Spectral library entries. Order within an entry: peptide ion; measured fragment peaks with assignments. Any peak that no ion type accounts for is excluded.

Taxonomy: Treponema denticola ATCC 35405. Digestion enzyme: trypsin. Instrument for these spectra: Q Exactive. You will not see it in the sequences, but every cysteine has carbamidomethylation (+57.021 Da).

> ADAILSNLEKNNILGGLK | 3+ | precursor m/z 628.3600
- 129.102: 52 "y_1-H2O"
- 130.086: 22 "y_1-NH3"
- 147.113: 33 "y_1"
- 157.134: 54 "internal AI-CO"
- 159.077: 51 "a_2"
- 185.128: 24 "internal AI"
- 187.071: 100 "b_2"
- 199.180: 15 "internal IL-CO"
- 200.139: 18 "internal NL-CO"
- 202.082: 35 "internal SN"
- 227.175: 9 "internal IL"
- 228.134: 18 "internal NL"
- 230.114: 12 "a_3"
- 258.108: 90 "b_3"
- 260.197: 12 "y_2"
- 297.155: 14 "internal LSN-H2O"
- 300.154: 20 "internal DAI"
- 315.166: 32 "internal LSN"
- 317.222: 13 "y_3"
- 343.198: 16 "a_4"
- 371.192: 13 "b_4"
- 374.240: 54 "y_4"
- 487.324: 41 "y_5"
- 600.413: 11 "y_6"
- 700.398: 20 "y_13++"
- 714.451: 17 "y_7"
- 756.939: 14 "y_14++"
- 828.494: 33 "y_8"
- 956.588: 25 "y_9"
- 1085.632: 23 "y_10"
- 1198.708: 10 "y_11"
Match confidence: 99%

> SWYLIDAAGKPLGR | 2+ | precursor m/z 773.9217
- 136.076: 33 "immonium Y"
- 175.119: 8 "y_1"
- 186.124: 7 "internal GK"
- 246.126: 36 "a_2"
- 249.159: 12 "internal YL-CO"
- 274.118: 100 "b_2"
- 277.155: 12 "internal YL"
- 425.250: 7 "y_4-NH3"
- 437.182: 47 "b_3"
- 442.277: 26 "y_4"
- 442.750: 6 "y_9++"
- 550.265: 7 "b_4"
- 627.393: 19 "y_6"
- 698.432: 17 "y_7"
- 769.468: 46 "y_8"
- 884.493: 55 "y_9"
- 997.579: 41 "y_10"
- 1110.662: 25 "y_11"
- 1273.724: 17 "y_12"
Match confidence: 99%

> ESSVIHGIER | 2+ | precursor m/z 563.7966
- 158.092: 18 "y_1-NH3"
- 159.113: 21 "internal SV-CO"
- 175.119: 100 "y_1"
- 187.108: 14 "internal SV"
- 195.088: 13 "internal HG"
- 199.071: 16 "b_2-H2O"
- 215.139: 21 "internal IE-CO"
- 243.134: 13 "internal IE"
- 251.150: 12 "internal IH"
- 286.103: 39 "b_3-H2O"
- 304.113: 13 "b_3"
- 306.167: 44 "y_5++"
- 385.172: 17 "b_4-H2O"
- 474.267: 78 "y_4"
- 594.297: 12 "y_5-NH3"
- 611.326: 83 "y_5"
- 724.410: 54 "y_6"
- 910.512: 14 "y_8"
Match confidence: 99%

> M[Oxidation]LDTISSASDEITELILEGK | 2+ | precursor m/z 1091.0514
- 129.102: 90 "y_1-H2O"
- 130.086: 21 "y_1-NH3"
- 147.113: 33 "y_1"
- 197.128: 30 "b_2-CH4SO"
- 204.134: 46 "y_2"
- 215.139: 18 "internal TI"
- 217.082: 24 "internal DT"
- 233.132: 100 "a_2"
- 261.127: 96 "b_2"
- 312.155: 41 "b_3-CH4SO"
- 315.166: 28 "y_3-H2O"
- 330.167: 17 "internal LDT"
- 333.177: 24 "y_3"
- 344.183: 26 "internal EIT"
- 376.154: 51 "b_3"
- 413.203: 18 "b_4-CH4SO"
- 446.261: 51 "y_4"
- 459.190: 78 "b_4-H2O"
- 477.200: 54 "b_4"
- 559.345: 28 "y_5"
- 672.432: 21 "y_6"
- 1591.814: 17 "y_15"
Match confidence: 99%

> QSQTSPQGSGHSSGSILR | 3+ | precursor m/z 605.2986
- 158.092: 19 "y_1-NH3"
- 175.119: 64 "y_1"
- 185.092: 15 "internal SP"
- 186.087: 24 "internal QG"
- 188.103: 14 "a_2"
- 198.087: 32 "b_2-H2O"
- 199.072: 18 "b_2-NH3"
- 216.098: 23 "b_2"
- 226.118: 34 "internal PQ"
- 327.129: 18 "b_3-NH3"
- 428.735: 17 "y_8++"
- 529.275: 16 "y_11++"
- 545.341: 19 "y_5"
- 584.301: 19 "y_12-H2O++"
- 584.790: 40 "y_12-NH3++"
- 593.298: 14 "y_12++"
- 632.373: 39 "y_6"
- 632.823: 14 "y_13-H2O++"
- 641.829: 66 "y_13++"
- 685.344: 17 "y_14++"
- 719.404: 100 "y_7"
- 856.465: 20 "y_8"
- 913.486: 28 "y_9"
- 1000.517: 17 "y_10"
- 1057.537: 53 "y_11"
- 1185.608: 14 "y_12"
- 1282.642: 16 "y_13"
Match confidence: 99%